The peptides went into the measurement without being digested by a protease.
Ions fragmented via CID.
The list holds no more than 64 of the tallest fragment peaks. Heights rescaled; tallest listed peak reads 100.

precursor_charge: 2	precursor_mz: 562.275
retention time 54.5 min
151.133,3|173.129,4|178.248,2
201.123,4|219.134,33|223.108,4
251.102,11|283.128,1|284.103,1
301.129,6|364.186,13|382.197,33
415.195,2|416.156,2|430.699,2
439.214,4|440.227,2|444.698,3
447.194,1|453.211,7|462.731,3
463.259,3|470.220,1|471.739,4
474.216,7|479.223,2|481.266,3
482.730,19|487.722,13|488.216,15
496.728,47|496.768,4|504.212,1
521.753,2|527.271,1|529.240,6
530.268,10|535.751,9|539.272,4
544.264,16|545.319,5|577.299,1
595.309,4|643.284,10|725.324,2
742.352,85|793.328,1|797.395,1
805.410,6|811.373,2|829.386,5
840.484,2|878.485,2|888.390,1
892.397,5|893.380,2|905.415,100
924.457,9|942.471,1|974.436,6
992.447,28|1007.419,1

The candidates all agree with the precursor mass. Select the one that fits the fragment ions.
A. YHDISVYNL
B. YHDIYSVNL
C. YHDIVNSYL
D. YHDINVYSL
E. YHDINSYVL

Option: D; peptide: YHDINVYSL.

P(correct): 0.99
Fragment matches: y2-H2O (201.12), y2 (219.13), internal YS-CO (223.11), internal YS (251.10), b2 (301.13), y3-H2O (364.19), y3 (382.20), b3 (416.16), b7-NH3++ (444.70), b7++ (453.21), y4-H2O (463.26), y8-H2O++ (471.74), y4 (481.27), b8-H2O++ (487.72), b8-NH3++ (488.22), b8++ (496.73), b4 (529.24), y5-H2O (577.30), y5 (595.31), b5 (643.28), b6-NH3 (725.32), b6 (742.35), y7-H2O (805.41), b7-NH3 (888.39), b7 (905.42), y8-H2O (942.47), b8-H2O (974.44), b8 (992.45)